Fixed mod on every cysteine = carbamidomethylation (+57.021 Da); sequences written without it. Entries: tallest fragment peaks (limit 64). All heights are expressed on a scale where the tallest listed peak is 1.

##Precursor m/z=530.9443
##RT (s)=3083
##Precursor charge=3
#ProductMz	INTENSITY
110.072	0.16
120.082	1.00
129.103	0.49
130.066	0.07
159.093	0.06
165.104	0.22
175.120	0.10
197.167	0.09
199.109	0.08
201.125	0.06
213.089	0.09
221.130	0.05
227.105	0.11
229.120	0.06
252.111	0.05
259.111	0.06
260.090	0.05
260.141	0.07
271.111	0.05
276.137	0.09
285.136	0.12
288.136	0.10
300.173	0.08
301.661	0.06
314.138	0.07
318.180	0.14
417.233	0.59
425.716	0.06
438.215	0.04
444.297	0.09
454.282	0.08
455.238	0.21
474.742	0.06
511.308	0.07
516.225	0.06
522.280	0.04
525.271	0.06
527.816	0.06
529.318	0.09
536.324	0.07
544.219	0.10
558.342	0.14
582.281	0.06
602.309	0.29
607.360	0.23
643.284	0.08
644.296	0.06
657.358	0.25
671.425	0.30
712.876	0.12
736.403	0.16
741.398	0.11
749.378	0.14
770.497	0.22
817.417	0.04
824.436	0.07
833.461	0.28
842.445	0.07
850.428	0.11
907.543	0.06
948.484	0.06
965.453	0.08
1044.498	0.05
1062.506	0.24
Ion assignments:
110.072	imm. H
120.082	imm. F
129.103	y1-H2O
159.093	imm. W
301.661	y5^2+
314.138	internal TPD
318.180	y3
425.716	y7^2+
438.215	y4-NH3
455.238	y4
511.308	b4-H2O
525.271	precursor-NH3^3+
529.318	b4
582.281	y10^2+
602.309	y5
741.398	b6
749.378	y6
824.436	b7-H2O
842.445	b7
850.428	y7
965.453	y8
1044.498	y9-H2O
1062.506	y9
Peptide candidates:
#1 KIWTPDTFFHNGK [99%]
Modifications: none
Formula: C76H107N19O19
Calculated monoisotopic mass: 1589.7991 Da
Precursor error: +7.5 ppm

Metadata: organism=Homo sapiens. Peptide fragmentation: HCD.